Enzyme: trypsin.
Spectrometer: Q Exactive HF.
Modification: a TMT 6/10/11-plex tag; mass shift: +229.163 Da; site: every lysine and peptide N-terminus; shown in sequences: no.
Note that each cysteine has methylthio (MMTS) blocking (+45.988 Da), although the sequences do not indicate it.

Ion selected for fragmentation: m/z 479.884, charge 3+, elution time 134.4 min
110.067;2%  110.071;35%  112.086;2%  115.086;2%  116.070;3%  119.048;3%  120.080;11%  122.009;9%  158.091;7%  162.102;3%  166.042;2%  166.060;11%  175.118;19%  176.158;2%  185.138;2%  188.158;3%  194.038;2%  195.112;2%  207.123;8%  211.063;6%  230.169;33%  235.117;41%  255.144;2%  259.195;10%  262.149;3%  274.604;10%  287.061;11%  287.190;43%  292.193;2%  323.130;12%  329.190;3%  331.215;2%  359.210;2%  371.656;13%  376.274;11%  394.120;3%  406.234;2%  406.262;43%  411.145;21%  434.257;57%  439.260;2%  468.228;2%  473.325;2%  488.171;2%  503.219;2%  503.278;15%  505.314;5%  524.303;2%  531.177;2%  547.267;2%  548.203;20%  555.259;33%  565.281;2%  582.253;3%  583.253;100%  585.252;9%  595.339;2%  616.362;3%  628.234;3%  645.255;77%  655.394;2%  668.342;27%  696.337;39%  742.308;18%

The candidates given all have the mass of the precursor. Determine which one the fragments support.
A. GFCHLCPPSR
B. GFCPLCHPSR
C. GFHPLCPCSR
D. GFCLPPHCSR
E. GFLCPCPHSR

(D)
Count of matched b and y ions: 6 for A, 8 for B, 5 for C, 13 for D and 9 for E.

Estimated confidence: 99%
Peak labels: b3 at 583.253; y5 at 645.255; b2 at 434.257; a2 at 406.262; b1 at 287.190; PH internal at 235.117; b4 at 696.337; imm. H at 110.071; intact tag at 230.169; a3 at 555.259; a4 at 668.342; y3 at 411.145; y4 at 548.203; y1 at 175.118; y6 at 742.308; y6 2+ at 371.656; y5 2+ at 323.130; HC internal at 287.061; imm. F at 120.080; a1 at 259.195; y4 2+ at 274.604; PH-CO internal at 207.123; y1-NH3 at 158.091; y5-NH3 at 628.234; y3-NH3 at 394.120; y2 at 262.149; imm. R-NH3 at 112.086; PP internal at 195.112; y4-NH3 at 531.177